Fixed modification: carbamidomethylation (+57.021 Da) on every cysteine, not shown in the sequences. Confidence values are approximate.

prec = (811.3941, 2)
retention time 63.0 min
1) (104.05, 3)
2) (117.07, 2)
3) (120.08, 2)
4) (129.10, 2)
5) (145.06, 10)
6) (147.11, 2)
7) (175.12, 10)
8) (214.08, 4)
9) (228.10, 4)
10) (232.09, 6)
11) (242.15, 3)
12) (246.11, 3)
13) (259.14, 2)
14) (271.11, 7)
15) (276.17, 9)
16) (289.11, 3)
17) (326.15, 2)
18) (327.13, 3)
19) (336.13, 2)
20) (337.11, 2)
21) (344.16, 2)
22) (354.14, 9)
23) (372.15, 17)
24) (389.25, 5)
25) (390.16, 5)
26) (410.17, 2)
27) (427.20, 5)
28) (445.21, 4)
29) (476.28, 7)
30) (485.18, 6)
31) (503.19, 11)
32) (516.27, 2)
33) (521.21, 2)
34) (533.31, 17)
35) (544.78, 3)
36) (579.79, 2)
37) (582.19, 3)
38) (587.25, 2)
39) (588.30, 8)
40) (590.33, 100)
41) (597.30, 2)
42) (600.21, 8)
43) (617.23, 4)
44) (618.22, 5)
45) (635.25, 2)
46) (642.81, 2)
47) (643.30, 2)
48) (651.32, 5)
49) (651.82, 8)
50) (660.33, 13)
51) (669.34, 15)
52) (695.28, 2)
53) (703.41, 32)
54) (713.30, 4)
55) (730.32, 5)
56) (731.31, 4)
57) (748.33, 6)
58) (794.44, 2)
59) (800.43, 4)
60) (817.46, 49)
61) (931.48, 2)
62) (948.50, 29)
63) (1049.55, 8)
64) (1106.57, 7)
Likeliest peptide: (+42.01)-NKSGSGTMNLGGSLTR (0.90)
Mods: acetylation on the N-terminus | Theoretical neutral mass: 1620.7890 Da | Mass error: -9.4 ppm | Explained intensity: 65% | Species: Homo sapiens | Order not shown by the fragments: N1-G4
Peaks accounted for:
ion	m/z
imm. M	104.05
internal SG-CO	117.07
internal SG	145.06
y1	175.12
internal SGS-H2O	214.08
internal SGS	232.09
y2-NH3	259.14
y2	276.17
internal SGSG	289.11
y3	389.25
y4	476.28
y5	533.31
y11-H2O++	544.78
y12-H2O++	588.30
y6	590.33
y12++	597.30
y14-H2O++	660.33
y7	703.41
y8-NH3	800.43
y8	817.46
y9-NH3	931.48
y9	948.50
y10	1049.55
y11	1106.57

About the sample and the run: Organism: Homo sapiens. The sample: method: Q Exactive, LC-MS/MS. The spectra were recorded with HCD fragmentation.